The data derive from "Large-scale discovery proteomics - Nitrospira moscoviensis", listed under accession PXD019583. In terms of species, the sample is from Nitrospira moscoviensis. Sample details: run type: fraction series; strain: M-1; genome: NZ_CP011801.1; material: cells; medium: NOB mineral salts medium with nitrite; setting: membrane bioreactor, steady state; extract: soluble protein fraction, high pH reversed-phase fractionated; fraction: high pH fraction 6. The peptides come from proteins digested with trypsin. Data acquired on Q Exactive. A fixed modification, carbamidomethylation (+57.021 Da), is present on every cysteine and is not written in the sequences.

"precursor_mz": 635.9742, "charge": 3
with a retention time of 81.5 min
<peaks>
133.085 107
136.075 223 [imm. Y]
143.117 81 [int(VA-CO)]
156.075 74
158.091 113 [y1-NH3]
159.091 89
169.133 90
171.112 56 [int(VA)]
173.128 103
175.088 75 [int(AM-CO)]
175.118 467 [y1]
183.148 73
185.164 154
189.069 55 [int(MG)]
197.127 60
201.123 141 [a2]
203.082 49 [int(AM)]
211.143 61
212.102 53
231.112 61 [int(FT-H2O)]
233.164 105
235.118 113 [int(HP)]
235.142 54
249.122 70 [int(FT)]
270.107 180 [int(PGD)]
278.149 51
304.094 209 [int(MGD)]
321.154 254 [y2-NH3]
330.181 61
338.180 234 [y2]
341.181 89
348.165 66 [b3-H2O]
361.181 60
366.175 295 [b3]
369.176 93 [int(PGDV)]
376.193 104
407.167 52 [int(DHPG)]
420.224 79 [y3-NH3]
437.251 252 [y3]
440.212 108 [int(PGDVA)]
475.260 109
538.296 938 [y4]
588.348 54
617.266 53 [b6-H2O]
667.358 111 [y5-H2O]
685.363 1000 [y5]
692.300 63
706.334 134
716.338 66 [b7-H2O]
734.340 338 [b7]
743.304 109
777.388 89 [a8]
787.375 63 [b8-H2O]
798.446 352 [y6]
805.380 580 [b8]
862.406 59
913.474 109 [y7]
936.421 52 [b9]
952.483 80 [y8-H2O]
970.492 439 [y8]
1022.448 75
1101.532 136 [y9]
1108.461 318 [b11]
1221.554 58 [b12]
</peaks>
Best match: LDHPGDVAMGDLFTVYR
Chance of being right: 0.99
Chemical formula: C85H128N22O26S | Theoretical neutral mass: 1904.9091 Da | Backbone bonds with an ion: 11 of 16 | Protein: OmpA-like domain-containing protein (NITMOv2_0169, A0A0K2G6X2) | Protein's organism: Nitrospira moscoviensis